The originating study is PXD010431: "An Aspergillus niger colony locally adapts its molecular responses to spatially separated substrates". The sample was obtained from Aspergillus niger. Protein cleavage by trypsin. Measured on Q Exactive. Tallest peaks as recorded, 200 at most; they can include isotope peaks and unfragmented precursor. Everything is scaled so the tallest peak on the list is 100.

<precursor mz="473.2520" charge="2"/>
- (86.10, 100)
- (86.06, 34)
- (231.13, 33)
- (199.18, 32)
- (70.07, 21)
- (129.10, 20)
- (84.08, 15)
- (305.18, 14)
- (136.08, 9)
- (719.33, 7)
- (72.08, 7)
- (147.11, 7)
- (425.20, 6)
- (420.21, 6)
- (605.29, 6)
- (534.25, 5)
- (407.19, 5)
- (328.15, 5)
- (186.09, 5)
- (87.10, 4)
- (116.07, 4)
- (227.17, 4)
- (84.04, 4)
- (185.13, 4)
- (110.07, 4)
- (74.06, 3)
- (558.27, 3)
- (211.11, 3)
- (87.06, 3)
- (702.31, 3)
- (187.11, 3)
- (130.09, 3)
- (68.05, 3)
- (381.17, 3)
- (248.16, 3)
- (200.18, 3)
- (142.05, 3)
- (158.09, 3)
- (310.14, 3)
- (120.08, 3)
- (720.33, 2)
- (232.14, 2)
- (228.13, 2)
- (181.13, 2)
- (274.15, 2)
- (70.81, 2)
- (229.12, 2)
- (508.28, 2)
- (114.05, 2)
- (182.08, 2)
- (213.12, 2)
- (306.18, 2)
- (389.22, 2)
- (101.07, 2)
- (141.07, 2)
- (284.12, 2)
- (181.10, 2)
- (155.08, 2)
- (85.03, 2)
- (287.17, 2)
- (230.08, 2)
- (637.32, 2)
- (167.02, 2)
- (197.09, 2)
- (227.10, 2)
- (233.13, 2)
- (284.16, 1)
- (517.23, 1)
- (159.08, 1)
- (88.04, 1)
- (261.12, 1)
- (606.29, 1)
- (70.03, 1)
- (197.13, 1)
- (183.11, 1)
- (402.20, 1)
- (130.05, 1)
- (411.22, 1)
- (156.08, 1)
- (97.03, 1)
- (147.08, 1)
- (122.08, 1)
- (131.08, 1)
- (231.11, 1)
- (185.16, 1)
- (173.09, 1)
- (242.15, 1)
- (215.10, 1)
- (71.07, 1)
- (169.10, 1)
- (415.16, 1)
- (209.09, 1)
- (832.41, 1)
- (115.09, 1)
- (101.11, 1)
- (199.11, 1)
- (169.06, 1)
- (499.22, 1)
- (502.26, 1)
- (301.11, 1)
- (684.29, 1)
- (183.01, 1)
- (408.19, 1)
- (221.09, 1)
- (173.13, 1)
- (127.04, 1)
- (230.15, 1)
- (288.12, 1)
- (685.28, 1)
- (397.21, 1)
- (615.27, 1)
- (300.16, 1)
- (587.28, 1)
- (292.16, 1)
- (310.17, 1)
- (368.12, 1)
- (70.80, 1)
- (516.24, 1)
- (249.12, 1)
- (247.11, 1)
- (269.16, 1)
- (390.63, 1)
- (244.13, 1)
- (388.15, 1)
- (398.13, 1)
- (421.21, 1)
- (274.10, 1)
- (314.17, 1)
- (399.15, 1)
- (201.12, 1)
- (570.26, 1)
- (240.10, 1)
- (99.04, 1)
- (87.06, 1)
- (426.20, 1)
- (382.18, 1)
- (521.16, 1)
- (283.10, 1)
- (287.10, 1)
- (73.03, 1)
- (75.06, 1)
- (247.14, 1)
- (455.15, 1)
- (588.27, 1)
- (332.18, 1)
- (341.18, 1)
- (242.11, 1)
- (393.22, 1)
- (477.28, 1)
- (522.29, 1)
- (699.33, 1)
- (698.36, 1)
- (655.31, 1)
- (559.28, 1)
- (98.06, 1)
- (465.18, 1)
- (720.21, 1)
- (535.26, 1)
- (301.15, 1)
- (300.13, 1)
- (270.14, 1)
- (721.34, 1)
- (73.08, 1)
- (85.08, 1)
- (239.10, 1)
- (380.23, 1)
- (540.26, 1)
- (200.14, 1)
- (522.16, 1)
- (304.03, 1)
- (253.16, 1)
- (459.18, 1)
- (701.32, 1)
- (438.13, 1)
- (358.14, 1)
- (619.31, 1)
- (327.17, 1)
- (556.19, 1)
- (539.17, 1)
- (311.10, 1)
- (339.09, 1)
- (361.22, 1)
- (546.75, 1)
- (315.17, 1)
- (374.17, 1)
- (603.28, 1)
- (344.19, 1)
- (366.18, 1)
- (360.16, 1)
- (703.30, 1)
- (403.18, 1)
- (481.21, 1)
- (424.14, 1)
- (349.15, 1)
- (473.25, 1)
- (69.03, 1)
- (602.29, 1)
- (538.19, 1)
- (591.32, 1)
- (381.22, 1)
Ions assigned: y1 +K (147.11) | y2 +T (248.16) | y3 +G (305.18) | y4 +D (420.21) | y5 +N (534.25) | y6 +A (605.29) | y7 +N (719.33) | y8 +L (832.41) | b2 +LL (227.17) | y1-H2O (129.10) | y1-NH3 (130.09) | y2-H2O (230.15) | y2-NH3 (231.13) | y3-H2O (287.17) | y4-H2O (402.20) | y4-NH3 (403.18) | y5-H2O (516.24) | y5-NH3 (517.23) | y6-H2O (587.28) | y6-NH3 (588.27) | y7-H2O (701.32) | y7-NH3 (702.31) | a2 (199.18) | parent^2 (473.25) | internal GT-CO (131.08) | internal GT-H2O (141.07) | internal NA-CO (158.09) | internal GT (159.08) | internal NA (186.09) | internal LN-CO (200.14) | internal LN (228.13) | internal ND (230.08) | internal DGT (274.10) | internal NDG (287.10) | internal NAN (300.13) | internal AND (301.11) | internal ANDG (358.14) | internal NDGT (388.15) | internal NAND (415.16) | imm(T) (74.06) | imm(K-NH3) (84.08) | imm(L/I) (86.10) | imm(N) (87.06) | imm(D) (88.04) | imm(K) (101.11) | imm(K-NH3) isotope (85.08) | imm(L/I) isotope (87.10) | a2 isotope (200.18) | y2-NH3 isotope (232.14) | y3 isotope (306.18) | y4 isotope (421.21) | y5 isotope (535.26) | y6 isotope (606.29) | y7 isotope (720.33)
Assignment: LLNANDGTK
Estimated probability: 99%
Modified residues: none
Elemental formula: C39H68N12O15
Calculated monoisotopic mass: 944.4927 Da
Bonds covered: 8 of 8
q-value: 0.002
Observed mass: 944.489 Da
Order not fixed by the main ion series: none